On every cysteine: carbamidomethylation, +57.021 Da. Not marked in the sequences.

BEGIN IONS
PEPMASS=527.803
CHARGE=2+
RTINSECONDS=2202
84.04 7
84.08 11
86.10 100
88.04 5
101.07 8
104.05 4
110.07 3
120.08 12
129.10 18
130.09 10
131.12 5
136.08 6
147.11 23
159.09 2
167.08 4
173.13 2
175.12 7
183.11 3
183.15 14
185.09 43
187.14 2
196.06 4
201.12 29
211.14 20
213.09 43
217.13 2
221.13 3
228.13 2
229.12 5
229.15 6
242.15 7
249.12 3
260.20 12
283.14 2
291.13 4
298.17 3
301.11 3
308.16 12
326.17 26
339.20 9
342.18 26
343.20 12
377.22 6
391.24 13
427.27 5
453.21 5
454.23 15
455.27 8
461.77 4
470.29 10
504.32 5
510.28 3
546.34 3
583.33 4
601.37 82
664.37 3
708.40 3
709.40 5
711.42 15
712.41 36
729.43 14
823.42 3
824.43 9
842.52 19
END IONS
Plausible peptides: {"DPLQPLMIK": "near certain, 99%"}
Modified residues: none; Chemical formula: C48H83N11O13S; Calculated mass: 1053.5893 Da; Intensity explained: 77%; From protein: Uncharacterized protein (NEZAVI_LOCUS11039, A0A9P0MP64); Location: 3478-3486; Measured neutral mass: 1053.591 Da
Identified fragments:
84.04 → imm. Q-NH3
84.08 → imm. K-NH3
86.10 → imm. L/I
88.04 → a1
101.07 → imm. Q
104.05 → imm. M
129.10 → y1-H2O
130.09 → y1-NH3
147.11 → y1
183.15 → internal-PL-CO
185.09 → a2
211.14 → internal-PL
213.09 → b2
242.15 → internal-LQ
260.20 → y2
298.17 → a3
308.16 → b3-H2O
326.17 → b3
339.20 → internal-PLQ
342.18 → internal-PLM
391.24 → y3
454.23 → b4
455.27 → internal-PLMI
461.77 → y8-NH3²⁺
470.29 → y8²⁺
504.32 → y4
601.37 → y5
664.37 → b6
712.41 → y6-NH3
729.43 → y6
842.52 → y7

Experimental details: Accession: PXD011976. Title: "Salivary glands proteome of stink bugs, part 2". Sampled organism(s): Nezara viridula. Conditions of this sample: material: salivary glands; sex and stage: mature female; extract: soluble protein extract, trypsin digest. The digest was prepared with trypsin. Recorded on Q Exactive Plus.